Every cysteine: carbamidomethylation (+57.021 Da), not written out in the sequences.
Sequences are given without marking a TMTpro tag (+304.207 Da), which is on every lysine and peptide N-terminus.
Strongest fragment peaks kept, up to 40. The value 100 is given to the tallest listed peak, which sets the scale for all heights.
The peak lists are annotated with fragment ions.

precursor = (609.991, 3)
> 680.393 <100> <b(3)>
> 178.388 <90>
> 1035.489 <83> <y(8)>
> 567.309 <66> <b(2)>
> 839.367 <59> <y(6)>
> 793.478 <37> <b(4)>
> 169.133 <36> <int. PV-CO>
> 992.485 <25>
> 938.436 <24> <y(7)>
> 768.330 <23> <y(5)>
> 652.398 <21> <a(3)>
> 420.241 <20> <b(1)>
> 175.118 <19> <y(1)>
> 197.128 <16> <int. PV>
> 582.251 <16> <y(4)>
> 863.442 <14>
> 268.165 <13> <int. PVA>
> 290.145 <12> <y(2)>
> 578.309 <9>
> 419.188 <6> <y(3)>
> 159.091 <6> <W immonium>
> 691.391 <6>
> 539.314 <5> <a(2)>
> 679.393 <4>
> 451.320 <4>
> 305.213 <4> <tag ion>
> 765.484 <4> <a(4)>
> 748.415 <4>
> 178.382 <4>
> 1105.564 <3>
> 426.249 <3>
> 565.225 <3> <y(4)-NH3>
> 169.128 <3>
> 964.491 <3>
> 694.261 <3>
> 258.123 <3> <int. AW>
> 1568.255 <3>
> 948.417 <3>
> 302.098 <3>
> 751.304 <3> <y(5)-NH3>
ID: DFLIPVAWYEDR
Probability correct: 99%
Could also be: none in contention
Modified residues: only the fixed ones | Molecular formula: C81[13C]7H127N17[15N]2O23 | Monoisotopic mass: 1826.9528 Da | Share of listed intensity explained: 76% | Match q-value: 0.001 | Protein match: Homogentisate 1,2-dioxygenase (Hgd, O09173) | Residues: 226-237 | Taxon: Mus musculus | Precursor neutral mass: 1826.951 Da

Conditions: The sample material stems from Mus musculus. Sample conditions: strain: Collaborative Cross strains (mixed in multiplex); material: kidney; treatment: fasted 6 hours; extract: Fe-NTA phosphopeptide enrichment; multiplexed samples: male and female mice of 58 Collaborative Cross strains plus pooled reference. Proteolysis: trypsin. Fragmentation technique: HCD.